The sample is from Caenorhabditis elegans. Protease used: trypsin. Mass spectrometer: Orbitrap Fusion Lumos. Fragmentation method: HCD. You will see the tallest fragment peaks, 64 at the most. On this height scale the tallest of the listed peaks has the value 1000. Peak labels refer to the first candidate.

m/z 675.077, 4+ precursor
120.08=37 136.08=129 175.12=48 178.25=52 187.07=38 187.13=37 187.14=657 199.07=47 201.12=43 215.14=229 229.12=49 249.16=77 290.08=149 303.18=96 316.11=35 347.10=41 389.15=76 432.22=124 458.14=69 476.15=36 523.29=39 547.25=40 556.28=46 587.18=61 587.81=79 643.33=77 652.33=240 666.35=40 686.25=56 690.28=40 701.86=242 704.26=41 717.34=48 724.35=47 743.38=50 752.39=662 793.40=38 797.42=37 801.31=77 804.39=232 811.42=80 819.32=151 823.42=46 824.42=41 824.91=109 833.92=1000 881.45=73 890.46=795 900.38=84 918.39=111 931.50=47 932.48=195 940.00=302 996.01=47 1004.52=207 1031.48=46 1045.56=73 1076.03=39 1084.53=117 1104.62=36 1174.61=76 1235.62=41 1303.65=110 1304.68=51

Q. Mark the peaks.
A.
175.12 y1
303.18 y2
432.22 y3
547.25 y4
804.39 y6
932.48 y7
1045.56 y8
523.29 y8++
1174.61 y9
587.81 y9++
1303.65 y10
652.33 y10++
701.86 y11++
752.39 y12++
833.92 y13++
556.28 y13+++
890.46 y14++
940.00 y15++
1004.52 y16++
1084.53 y17++
215.14 b2
690.28 b6
819.32 b7
918.39 b8
1031.48 b9
1076.03 b18++
643.33 y10-H2O++
743.38 y12-H2O++
824.91 y13-H2O++
881.45 y14-H2O++
996.01 y16-NH3++
801.31 b7-H2O
900.38 b8-H2O
187.14 a2
187.07 EG internal
201.12 TV internal
229.12 EV internal
290.08 EC[Carbamidomethyl] internal
316.11 EGE internal
347.10 GEC[Carbamidomethyl] internal
389.15 C[Carbamidomethyl]EV internal
136.08 imm(Y)

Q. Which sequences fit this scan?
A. TLEGEC[Carbamidomethyl]EVLYTVEEIKKEDEQR, probability 99%

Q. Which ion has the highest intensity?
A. m/z 833.92 is labelled y13++, which refers to the last 13 residues (YTVEEIKKEDEQR), charge 2+.

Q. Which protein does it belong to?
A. Vitellogenin-6 (vit-6, P18948), residues 187 to 208.